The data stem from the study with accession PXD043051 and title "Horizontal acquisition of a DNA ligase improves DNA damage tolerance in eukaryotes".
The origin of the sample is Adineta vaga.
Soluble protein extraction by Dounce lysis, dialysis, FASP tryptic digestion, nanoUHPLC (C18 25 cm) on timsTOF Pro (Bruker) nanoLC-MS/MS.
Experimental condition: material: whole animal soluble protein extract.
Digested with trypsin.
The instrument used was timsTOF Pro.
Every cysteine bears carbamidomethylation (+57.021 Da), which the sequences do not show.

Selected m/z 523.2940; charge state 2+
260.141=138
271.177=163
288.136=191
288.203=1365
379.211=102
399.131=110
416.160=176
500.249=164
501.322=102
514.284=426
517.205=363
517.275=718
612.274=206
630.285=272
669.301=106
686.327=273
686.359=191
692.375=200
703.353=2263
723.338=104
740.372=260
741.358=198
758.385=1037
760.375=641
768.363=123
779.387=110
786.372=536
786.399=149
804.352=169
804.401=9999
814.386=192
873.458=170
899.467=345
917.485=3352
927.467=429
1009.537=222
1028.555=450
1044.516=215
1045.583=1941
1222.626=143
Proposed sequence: KITWNDIR
Assignment confidence: 0.99
Mods: none | Formula: C47H76N14O13 | Theoretical neutral mass: 1044.5716 Da | Explained intensity: 83% | Backbone bonds with an ion: 5 of 7 | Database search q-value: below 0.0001 | Neutral mass: 1044.573 Da | Residues the ladder does not order: N5-D6, I7-R8
Assignments:
260.141=138 internal TW-CO
271.177=163 y2-NH3
288.136=191 internal TW
288.203=1365 y2
379.211=102 ?
399.131=110 ?
416.160=176 internal WND
500.249=164 y4-NH3
501.322=102 ?
514.284=426 precursor-H2O++
517.205=363 internal TWND
517.275=718 y4
612.274=206 ?
630.285=272 ?
669.301=106 ?
686.327=273 y5-NH3
686.359=191 ?
692.375=200 ?
703.353=2263 y5
723.338=104 ?
740.372=260 b6-H2O
741.358=198 b6-NH3
758.385=1037 b6
760.375=641 ?
768.363=123 ?
779.387=110 ?
786.372=536 ?
786.399=149 ?
804.352=169 ?
804.401=9999 y6
814.386=192 ?
873.458=170 ?
899.467=345 y7-H2O
917.485=3352 y7
927.467=429 ?
1009.537=222 ?
1028.555=450 ?
1044.516=215 ?
1045.583=1941 precursor
1222.626=143 ?